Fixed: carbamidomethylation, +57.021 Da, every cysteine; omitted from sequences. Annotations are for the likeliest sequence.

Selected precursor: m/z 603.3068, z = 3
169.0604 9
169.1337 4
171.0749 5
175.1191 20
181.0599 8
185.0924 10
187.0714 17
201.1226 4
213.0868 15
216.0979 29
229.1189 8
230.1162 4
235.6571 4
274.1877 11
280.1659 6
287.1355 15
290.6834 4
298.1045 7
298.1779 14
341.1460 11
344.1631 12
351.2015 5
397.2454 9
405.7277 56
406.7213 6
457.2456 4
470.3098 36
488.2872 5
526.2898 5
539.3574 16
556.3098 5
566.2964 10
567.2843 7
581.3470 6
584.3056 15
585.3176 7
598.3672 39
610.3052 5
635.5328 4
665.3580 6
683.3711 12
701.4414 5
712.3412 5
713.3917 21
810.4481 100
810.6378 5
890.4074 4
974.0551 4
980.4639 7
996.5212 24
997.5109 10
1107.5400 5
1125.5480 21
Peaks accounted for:
175.1191	y1 +R
274.1877	y2 +V
470.3098	y4 +PV
235.6571	y4^2
598.3672	y5 +Q
713.3917	y6 +D
810.4481	y7 +P
405.7277	y7^2
996.5212	y9 +GE
1125.5480	y10 +E
216.0979	b2 +SQ
287.1355	b3 +A
584.3056	b6 +PSL
683.3711	b7 +V
581.3470	y5-NH3
1107.5400	y10-H2O
566.2964	b6-H2O
665.3580	b7-H2O
980.4639	b10-H2O
556.3098	a6
169.0604	int EG-H2O
185.0924	int PS
187.0714	int EG
201.1226	int SL
213.0868	int PD
229.1189	int VE
280.1659	int PSL-H2O
298.1779	int PSL
341.1460	int PDQ
397.2454	int PSLV
526.2898	int PSLVE
Match: SQAPSLVEGEPDQPVVR
Match confidence: good
Also possible: -
Mods: none; Chemical formula: C77H126N22O28; Precursor mass error: -7.0 ppm; Explained intensity: 80%; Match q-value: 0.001; Organism: Ramazzottius varieornatus; Measured neutral mass: 1806.899 Da; Order taken from the database: S1-Q2, P4-L6, G9-E10, P14-V15

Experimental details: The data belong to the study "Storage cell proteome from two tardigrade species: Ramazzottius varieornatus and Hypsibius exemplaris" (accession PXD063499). Species listed for the study: Ramazzottius varieornatus and Hypsibius exemplaris. Storage cells from 100 starved adults per replicate isolated in HBSS, filtered (35 µm), processed with iST kit (lysis, trypsin digestion); nanoLC C18 120 min gradient, Orbitrap Exploris 480 with FAIMS (CV -45/-60), DDA HCD. Recorded for this sample: material: storage cells; treatment: starved 48 h. Digest: trypsin. Instrument: Orbitrap Exploris 480; fragmentation: HCD.